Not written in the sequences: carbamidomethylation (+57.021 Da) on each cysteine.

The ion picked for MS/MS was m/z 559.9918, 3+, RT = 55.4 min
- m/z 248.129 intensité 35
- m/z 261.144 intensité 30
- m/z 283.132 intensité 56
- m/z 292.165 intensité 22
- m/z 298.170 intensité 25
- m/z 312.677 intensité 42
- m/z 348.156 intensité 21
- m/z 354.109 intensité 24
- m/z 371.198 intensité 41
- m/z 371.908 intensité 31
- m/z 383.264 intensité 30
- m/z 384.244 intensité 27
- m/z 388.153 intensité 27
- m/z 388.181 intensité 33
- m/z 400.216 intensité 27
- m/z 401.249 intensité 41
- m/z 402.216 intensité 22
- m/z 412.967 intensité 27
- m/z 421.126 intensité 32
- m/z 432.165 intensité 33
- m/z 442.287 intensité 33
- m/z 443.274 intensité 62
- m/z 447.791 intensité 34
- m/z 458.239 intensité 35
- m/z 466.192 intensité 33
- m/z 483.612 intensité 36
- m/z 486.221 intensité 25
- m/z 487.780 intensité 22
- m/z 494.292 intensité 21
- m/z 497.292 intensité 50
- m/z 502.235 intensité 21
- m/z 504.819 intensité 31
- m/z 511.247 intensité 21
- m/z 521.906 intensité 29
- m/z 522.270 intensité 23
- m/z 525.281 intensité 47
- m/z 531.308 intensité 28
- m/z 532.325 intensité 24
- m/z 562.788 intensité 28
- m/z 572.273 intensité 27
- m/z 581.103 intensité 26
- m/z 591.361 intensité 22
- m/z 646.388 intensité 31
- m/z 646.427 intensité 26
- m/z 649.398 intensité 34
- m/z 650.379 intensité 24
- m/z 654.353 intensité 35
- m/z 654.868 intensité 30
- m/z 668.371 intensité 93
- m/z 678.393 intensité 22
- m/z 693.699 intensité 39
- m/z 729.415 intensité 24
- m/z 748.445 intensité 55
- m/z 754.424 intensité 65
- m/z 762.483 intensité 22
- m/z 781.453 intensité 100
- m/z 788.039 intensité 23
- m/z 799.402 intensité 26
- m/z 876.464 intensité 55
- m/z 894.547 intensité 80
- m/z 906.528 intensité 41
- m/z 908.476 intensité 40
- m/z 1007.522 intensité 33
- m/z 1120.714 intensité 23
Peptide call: AVSEGNLLLLHEALAK [90%]
Formula: C75H128N20O23
Error: +4.4 ppm
Backbone bonds with an ion: 7 of 15
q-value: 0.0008
Organism: Homo sapiens
Measured neutral mass: 1676.954 Da
Stretches of unproven order: A1-V2, S3-E4, G5-N6, E12-K16
Matched peaks: {"y5": 531.308, "y12 2+": 646.388, "y6": 668.371, "y14 2+": 754.424, "y7": 781.453, "y8": 894.547, "y10": 1120.714}

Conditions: Sampled organism(s): Homo sapiens. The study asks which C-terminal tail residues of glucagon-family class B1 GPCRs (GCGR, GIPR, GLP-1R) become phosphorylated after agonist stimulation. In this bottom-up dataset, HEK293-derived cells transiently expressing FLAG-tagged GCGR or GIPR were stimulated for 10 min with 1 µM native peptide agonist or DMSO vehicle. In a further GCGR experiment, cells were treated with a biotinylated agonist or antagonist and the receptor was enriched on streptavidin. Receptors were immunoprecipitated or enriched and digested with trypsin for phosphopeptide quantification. Recorded for this sample: strain: FreeStyle 293-F; material: cells; treatment: biotinylated GCGR antagonist; dose: 1 µM; time: 10 min. Cleaved with trypsin.